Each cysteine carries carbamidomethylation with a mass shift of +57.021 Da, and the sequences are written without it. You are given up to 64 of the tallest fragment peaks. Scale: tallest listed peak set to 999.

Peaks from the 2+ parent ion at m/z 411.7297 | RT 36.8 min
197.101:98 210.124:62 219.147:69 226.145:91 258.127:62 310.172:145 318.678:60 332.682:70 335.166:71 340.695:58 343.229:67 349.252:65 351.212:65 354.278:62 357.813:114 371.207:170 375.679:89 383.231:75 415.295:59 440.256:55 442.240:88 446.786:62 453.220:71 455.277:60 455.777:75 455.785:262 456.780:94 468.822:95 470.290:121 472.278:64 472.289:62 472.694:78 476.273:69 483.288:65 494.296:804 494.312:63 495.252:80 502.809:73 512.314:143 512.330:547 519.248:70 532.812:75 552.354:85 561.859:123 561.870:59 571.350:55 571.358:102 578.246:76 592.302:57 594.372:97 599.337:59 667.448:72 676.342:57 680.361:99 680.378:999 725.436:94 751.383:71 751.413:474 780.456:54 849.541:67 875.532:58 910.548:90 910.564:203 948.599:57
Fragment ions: y2 310.172 | y4 494.296 | y5 680.378 | y5^2 340.695 | y6 751.413 | b6 676.342 | int. WAL 371.207
Top hit: AAWALYK, fairly confident
Modified residues: none
Theoretical neutral mass: 821.4436 Da
Precursor mass error: +1.5 ppm
Matched intensity: 35%
Bonds covered: 5 of 6
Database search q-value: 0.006
Organism: Candidatus Lokiarchaeum
Precursor neutral mass: 821.445 Da
Order not shown by the fragments: A4-L5

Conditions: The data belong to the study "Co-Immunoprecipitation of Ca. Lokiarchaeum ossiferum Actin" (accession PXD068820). The sample originates from Candidatus Lokiarchaeum ossiferum. Conditions of this sample: material: formaldehyde-crosslinked cell lysate; treatment: anti-Lokiactin antibody pull-down; extract: immunoprecipitation, on-bead digest. Enzyme used for proteolysis: trypsin. Which instrument? timsTOF HT.